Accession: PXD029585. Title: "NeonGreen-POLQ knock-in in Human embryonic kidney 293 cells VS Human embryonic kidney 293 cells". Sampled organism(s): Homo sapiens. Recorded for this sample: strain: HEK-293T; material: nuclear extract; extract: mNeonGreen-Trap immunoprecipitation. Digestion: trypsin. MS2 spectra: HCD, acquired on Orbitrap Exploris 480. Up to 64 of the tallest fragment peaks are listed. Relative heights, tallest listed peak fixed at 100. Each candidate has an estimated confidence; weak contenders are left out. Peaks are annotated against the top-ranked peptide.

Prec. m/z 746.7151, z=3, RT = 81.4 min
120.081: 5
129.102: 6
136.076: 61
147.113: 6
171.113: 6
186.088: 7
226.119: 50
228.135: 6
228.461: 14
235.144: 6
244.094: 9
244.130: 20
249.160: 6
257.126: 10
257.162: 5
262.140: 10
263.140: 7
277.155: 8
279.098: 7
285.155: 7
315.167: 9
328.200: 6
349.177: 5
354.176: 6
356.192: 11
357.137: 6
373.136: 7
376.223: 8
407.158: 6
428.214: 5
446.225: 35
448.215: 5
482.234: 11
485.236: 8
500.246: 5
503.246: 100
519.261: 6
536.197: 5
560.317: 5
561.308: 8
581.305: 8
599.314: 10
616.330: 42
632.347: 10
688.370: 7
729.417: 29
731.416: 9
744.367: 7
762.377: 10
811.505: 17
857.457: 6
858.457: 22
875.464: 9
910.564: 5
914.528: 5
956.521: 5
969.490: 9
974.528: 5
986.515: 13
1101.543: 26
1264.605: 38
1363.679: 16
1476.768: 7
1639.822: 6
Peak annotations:
y1 147.113
y2 262.140
y4 446.225
y5 503.246
y6 616.330
y7 729.417
y8 858.457
y9 986.515
y10 1101.543
y11 1264.605
y12 1363.679
y13 1476.768
y14 1639.822
b3 244.130
b4 315.167
b7 500.246
b8 599.314
b9 762.377
b10 875.464
b11 974.528
y1-H2O 129.102
y4-H2O 428.214
y5-H2O 485.236
y9-NH3 969.490
b3-H2O 226.119
b5-H2O 354.176
b7-H2O 482.234
b8-H2O 581.305
b9-H2O 744.367
b10-H2O 857.457
b11-H2O 956.521
int. VA 171.113
int. AGG 186.088
int. VAG 228.135
int. VY-CO 235.144
int. DQ 244.094
int. YL-CO 249.160
int. AGGA 257.126
int. VY 263.140
int. YL 277.155
int. YD 279.098
int. VAGG 285.155
int. DQE 373.136
int. VYL 376.223
int. YDQ 407.158
int. YDQE 536.197
Y immonium 136.076
First choice: GSVAGGAVYLVYDQELLGPSDK (prob. 99%)
Molecular formula: C100H156N24O34; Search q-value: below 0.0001; Taxon: Homo sapiens; Precursor neutral mass: 2237.123 Da